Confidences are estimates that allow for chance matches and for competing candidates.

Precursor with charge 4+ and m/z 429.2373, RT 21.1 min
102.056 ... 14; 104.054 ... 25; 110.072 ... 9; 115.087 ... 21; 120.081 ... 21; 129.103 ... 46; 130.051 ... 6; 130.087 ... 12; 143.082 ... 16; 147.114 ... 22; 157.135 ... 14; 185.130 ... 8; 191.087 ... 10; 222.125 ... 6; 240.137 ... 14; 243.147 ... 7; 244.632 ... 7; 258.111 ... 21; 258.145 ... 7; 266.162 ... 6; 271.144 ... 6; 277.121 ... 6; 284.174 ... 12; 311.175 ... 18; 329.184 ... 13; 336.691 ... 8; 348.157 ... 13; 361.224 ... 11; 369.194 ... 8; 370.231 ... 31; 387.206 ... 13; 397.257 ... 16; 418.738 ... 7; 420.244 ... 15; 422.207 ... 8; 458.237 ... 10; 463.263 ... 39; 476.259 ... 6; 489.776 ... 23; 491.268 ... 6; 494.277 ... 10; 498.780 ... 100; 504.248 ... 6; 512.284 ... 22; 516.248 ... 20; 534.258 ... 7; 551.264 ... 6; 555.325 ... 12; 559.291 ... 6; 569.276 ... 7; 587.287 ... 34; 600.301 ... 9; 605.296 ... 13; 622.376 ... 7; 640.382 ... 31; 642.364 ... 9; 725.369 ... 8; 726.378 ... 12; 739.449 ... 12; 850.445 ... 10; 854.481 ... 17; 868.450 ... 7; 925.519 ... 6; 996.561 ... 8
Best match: EKFEAIAADVKDLHK (very strong, 99%)
Formula: C77H124N20O24; Explained intensity: 74%; Bonds covered: 12 of 14; Source protein: Protein translocase subunit SecA (secA, A0A4P6HRF0); Neutral mass: 1712.920 Da; Order taken from the database: E1-K2, F3-E4
Annotated peaks:
102.056 ... 14 a1+; 104.054 ... 25 unknown; 110.072 ... 9 immonium H; 115.087 ... 21 internal-AA-CO; 120.081 ... 21 immonium F; 129.103 ... 46 y1-H2O+; 130.051 ... 6 unknown; 130.087 ... 12 y1-NH3+; 143.082 ... 16 internal-AA; 147.114 ... 22 y1+; 157.135 ... 14 internal-AI-CO; 185.130 ... 8 internal-AI; 191.087 ... 10 unknown; 222.125 ... 6 unknown; 240.137 ... 14 b2-H2O+; 243.147 ... 7 unknown; 244.632 ... 7 unknown; 258.111 ... 21 internal-AAD; 258.145 ... 7 b2+; 266.162 ... 6 y2-H2O+; 271.144 ... 6 unknown; 277.121 ... 6 internal-FE; 284.174 ... 12 y2+; 311.175 ... 18 unknown; 329.184 ... 13 unknown; 336.691 ... 8 unknown; 348.157 ... 13 internal-FEA; 361.224 ... 11 y6-H2O++; 369.194 ... 8 unknown; 370.231 ... 31 y6++; 387.206 ... 13 b3-H2O+; 397.257 ... 16 y3+; 418.738 ... 7 y7-H2O++; 420.244 ... 15 unknown; 422.207 ... 8 unknown; 458.237 ... 10 unknown; 463.263 ... 39 y8++; 476.259 ... 6 unknown; 489.776 ... 23 y9-H2O++; 491.268 ... 6 unknown; 494.277 ... 10 y4-H2O+; 498.780 ... 100 y9++; 504.248 ... 6 unknown; 512.284 ... 22 y4+; 516.248 ... 20 b4-H2O+; 534.258 ... 7 b4+; 551.264 ... 6 unknown; 555.325 ... 12 y10++; 559.291 ... 6 unknown; 569.276 ... 7 unknown; 587.287 ... 34 b5-H2O+; 600.301 ... 9 unknown; 605.296 ... 13 b5+; 622.376 ... 7 y5-H2O+; 640.382 ... 31 y5+; 642.364 ... 9 unknown; 725.369 ... 8 unknown; 726.378 ... 12 unknown; 739.449 ... 12 y6+; 850.445 ... 10 unknown; 854.481 ... 17 y7+; 868.450 ... 7 unknown; 925.519 ... 6 y8+; 996.561 ... 8 y9+

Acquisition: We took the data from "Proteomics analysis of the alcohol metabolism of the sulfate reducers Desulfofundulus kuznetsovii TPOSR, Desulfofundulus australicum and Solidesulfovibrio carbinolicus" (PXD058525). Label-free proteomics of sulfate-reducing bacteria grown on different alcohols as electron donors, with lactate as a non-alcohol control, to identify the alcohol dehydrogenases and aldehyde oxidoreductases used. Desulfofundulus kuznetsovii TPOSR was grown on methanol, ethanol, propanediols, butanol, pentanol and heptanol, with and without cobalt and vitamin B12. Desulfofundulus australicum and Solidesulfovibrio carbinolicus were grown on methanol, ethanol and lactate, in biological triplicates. Recorded for this sample: material: cells; genotype: wild type; treatment: electron donor: ethanol; dose: 20 mM; medium: sulfate basal medium with cobalt and vitamin B12; time: mid-exponential phase. Proteins were subjected to digestion with trypsin. Spectra were recorded on Orbitrap Exploris 480 using HCD fragmentation.